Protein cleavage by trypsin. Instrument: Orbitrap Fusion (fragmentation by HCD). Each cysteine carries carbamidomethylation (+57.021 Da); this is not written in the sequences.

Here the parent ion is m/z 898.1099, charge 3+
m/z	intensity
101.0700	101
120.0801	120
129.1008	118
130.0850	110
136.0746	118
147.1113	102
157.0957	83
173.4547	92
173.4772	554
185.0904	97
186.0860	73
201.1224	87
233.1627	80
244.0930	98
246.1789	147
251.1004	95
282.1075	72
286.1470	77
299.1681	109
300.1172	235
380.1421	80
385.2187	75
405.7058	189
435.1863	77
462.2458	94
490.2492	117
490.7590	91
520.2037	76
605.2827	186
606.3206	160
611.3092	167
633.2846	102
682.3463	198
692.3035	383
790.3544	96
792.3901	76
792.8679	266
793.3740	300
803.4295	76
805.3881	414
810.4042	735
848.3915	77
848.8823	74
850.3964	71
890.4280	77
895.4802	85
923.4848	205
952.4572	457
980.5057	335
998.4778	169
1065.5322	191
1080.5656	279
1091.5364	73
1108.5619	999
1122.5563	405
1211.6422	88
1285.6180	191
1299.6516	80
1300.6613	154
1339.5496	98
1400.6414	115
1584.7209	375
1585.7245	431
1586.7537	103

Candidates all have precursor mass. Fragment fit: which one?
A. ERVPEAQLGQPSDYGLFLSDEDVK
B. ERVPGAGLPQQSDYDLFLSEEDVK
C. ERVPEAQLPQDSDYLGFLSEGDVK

Result: A, ERVPEAQLGQPSDYGLFLSDEDVK.

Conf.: very high
Peak assignments: 1108.5619 b10, 810.4042 b7, 952.4572 y8, 1585.7245 y14 13C, 805.3881 y7, 1122.5563 y10, 692.3035 y6, 1584.7209 y14, 980.5057 b9, 793.3740 b7-NH3, 1080.5656 a10, 792.8679 y14++, 300.1172 int PSD, 923.4848 b8, 682.3463 b6, 1285.6180 y11, 1065.5322 y9, 405.7058 b7++, 611.3092 b5, 246.1789 y2, 120.0801 F immonium, 129.1008 y1-H2O, 136.0746 Y immonium, 490.2492 y4, 1400.6414 y12, 130.0850 y1-NH3, 299.1681 int QLG, 633.2846 int PSDYGL, 147.1113 y1, 101.0700 Q immonium, 185.0904 int PS, 462.2458 b8++, 490.7590 b9++, 201.1224 int LS, 157.0957 int PS-CO, 286.1470 b2, 848.3915 y15-NH3++, 792.3901 b7-H2O, 385.2187 b3, 186.0860 int GQ, 1091.5364 b10-NH3, 282.1075 int PSD-H2O